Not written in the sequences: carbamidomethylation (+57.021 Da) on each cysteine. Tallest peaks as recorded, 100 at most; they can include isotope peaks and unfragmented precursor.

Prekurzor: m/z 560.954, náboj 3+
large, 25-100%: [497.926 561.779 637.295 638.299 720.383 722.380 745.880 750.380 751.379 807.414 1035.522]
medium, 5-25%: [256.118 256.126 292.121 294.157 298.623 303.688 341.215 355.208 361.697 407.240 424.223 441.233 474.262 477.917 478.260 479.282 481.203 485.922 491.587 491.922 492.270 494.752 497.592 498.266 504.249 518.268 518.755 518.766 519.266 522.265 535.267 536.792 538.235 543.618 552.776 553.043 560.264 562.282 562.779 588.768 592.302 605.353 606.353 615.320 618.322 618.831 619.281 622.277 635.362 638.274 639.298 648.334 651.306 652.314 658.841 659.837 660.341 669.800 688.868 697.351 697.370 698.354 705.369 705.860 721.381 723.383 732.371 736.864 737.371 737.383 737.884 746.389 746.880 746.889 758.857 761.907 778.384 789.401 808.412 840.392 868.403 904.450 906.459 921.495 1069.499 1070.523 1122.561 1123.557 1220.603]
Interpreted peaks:
478.260	y4
535.267	y8++
615.320	y5
648.334	y10++
705.369	y11++
761.907	y12++
778.384	y6
906.459	y7
1069.499	y8
Proposed peptide: SALNILYQYHPAYK (90%)
Modified residues: none | Chemical formula: C80H117N19O21 | Calculated mass: 1679.8671 Da | Bond coverage: 8 of 13 | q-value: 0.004 | Order not shown by the fragments: S1-A2, P11-K14

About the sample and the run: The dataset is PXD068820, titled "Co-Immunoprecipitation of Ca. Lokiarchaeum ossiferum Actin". Source organism: Candidatus Lokiarchaeum ossiferum. Sample conditions: material: formaldehyde-crosslinked cell lysate; treatment: IgG beads (control); extract: immunoprecipitation, on-bead digest. Enzyme used for proteolysis: trypsin. Instrument used: timsTOF HT.